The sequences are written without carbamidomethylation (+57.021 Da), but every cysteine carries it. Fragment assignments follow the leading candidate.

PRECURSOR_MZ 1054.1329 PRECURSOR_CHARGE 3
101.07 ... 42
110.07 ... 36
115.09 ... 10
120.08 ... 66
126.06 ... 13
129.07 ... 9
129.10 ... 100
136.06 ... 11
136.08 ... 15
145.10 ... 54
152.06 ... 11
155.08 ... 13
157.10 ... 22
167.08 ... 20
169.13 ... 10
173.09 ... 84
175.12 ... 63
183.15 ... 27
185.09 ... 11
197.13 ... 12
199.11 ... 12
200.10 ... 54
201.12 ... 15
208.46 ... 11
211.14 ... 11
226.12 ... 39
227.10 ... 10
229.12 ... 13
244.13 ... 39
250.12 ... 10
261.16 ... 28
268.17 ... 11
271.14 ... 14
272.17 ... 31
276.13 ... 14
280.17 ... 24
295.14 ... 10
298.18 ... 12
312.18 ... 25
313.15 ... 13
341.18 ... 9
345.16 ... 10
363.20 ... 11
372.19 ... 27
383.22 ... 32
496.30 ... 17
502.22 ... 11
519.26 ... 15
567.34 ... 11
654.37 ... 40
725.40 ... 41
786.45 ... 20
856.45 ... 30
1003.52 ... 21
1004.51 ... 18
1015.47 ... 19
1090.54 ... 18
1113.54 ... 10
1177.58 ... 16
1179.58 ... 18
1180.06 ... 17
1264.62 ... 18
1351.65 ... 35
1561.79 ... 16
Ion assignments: imm(Q) (101.07) | imm(H) (110.07) | imm(F) (120.08) | a2 (145.10) | b2-H2O (155.08) | internal-PS-CO (157.10) | internal-PS-H2O (167.08) | b2 (173.09) | y1 (175.12) | internal-PI-CO (183.15) | internal-PS (185.09) | internal-AQ (200.10) | internal-IS (201.12) | internal-PI (211.14) | b3-H2O (226.12) | b3 (244.13) | internal-AAQ (271.14) | internal-QF (276.13) | internal-PIS-H2O (280.17) | internal-PIS (298.18) | y2 (312.18) | y7²⁺ (363.20) | b4 (372.19) | y3 (383.22) | y4 (496.30) | b5-NH3 (502.22) | b5 (519.26) | y5 (567.34) | y6 (654.37) | y7 (725.40) | y8 (856.45) | y9 (1003.52) | y10 (1090.54) | y11 (1177.58) | y12 (1264.62) | y13 (1351.65) | y15 (1561.79)
Putative peptide: TAAQFSVS[Phospho]PSTFQS[Phospho]PISSSSFMASALAHR
Confidence in the match: tentative
Alternative assignments: TAAQFSVSPS[Phospho]TFQS[Phospho]PISSSSFMASALAHR (speculative); TAAQFSVS[Phospho]PS[Phospho]TFQSPISSSSFMASALAHR (speculative); TAAQFSVSPST[Phospho]FQS[Phospho]PISSSSFMASALAHR (speculative)
The peaks do not settle the modification site.

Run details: Sample from Neurospora crassa. Sample details: strain: FGSC 2489; genotype: wild type; medium: Vogel's salts, pre-grown on 2% sucrose; treatment: glucomannodextrins; dose: 2 mM; time: 2 minute; extract: IMAC phosphopeptide enrichment. Spectrometer: Q Exactive.